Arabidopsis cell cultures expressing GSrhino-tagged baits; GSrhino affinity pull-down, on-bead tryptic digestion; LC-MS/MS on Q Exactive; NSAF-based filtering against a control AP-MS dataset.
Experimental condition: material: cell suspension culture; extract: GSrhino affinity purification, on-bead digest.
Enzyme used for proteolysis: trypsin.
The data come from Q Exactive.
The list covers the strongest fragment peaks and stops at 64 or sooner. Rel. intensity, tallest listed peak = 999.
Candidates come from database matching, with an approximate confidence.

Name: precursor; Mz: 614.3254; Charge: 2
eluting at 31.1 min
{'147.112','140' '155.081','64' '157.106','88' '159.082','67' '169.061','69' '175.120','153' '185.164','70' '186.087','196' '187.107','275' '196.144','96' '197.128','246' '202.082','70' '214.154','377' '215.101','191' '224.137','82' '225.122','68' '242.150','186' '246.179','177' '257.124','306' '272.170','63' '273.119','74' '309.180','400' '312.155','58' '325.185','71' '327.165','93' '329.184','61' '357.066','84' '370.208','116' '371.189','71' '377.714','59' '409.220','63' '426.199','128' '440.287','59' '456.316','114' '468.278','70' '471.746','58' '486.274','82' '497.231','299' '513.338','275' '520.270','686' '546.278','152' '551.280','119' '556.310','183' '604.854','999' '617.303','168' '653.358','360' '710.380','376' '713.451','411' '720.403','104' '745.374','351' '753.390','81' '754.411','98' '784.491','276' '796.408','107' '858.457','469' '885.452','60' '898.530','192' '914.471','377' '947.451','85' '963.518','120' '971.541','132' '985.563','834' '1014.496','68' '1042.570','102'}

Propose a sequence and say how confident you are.
DVVGFGPPPQSK
Reliability: 90%

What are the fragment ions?
y1+ = 147.112, y5+ = 556.310, y6+ = 653.358, y7+ = 710.380, y9+ = 914.471, b2+ = 215.101, b4+ = 371.189, a2+ = 187.107